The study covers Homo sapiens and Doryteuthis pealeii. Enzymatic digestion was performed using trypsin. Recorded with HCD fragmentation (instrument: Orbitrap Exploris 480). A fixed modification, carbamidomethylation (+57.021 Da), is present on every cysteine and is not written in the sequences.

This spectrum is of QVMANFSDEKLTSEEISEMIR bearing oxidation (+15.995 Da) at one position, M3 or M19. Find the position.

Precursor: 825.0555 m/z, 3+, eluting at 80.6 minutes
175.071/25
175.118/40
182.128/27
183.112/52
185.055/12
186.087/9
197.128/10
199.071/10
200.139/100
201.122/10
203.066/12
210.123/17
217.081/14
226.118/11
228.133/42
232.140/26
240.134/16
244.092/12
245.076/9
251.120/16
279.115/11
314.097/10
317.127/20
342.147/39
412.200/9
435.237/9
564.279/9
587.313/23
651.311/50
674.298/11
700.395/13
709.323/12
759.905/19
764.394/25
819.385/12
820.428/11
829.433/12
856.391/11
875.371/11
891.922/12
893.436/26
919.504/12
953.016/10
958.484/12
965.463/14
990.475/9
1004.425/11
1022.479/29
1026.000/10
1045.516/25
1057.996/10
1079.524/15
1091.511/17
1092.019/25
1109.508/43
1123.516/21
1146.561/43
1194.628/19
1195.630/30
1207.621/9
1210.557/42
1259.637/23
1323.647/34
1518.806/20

With the modification on M19 there is a fit to y(5) at 651.311, y(9) at 1109.508 and y(10) at 1210.557; with it on M3 there is not. Site: M19. Peptide: QVMANFSDEKLTSEEISEM(+15.99)IR.

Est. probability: 99%
Assigned peaks:
y(1) 175.118
y(3) 435.237
y(4) 564.279
y(5) 651.311
y(6) 764.394
y(7) 893.436
y(8) 1022.479
y(9) 1109.508
y(10) 1210.557
y(11) 1323.647
y(15)^2 891.922
y(16)^2 965.463
y(18)^2 1057.996
y(19)^2 1123.516
b(2) 228.133
y(5)-64 587.313
y(6)-64 700.395
y(8)-64 958.484
y(9)-64 1045.516
y(10)-64 1146.561
y(11)-64 1259.637
y(18)-64^2 1026.000
y(19)-64^2 1091.511
b(2)-18 210.123
b(3)-17 342.147
b(4)-18 412.200
b(6)-17 674.298
b(8)-18 875.371
a(2) 200.139
p-17^3 819.385
int(SD-28) 175.071
int(IS-18) 183.112
int(SD-18) 185.055
int(AN) 186.087
int(SE-18) 199.071
int(IS) 201.122
int(SD) 203.066
int(SE) 217.081
int(DE) 245.076
int(MAN) 317.127
y(19)-64^2 M+1 1092.019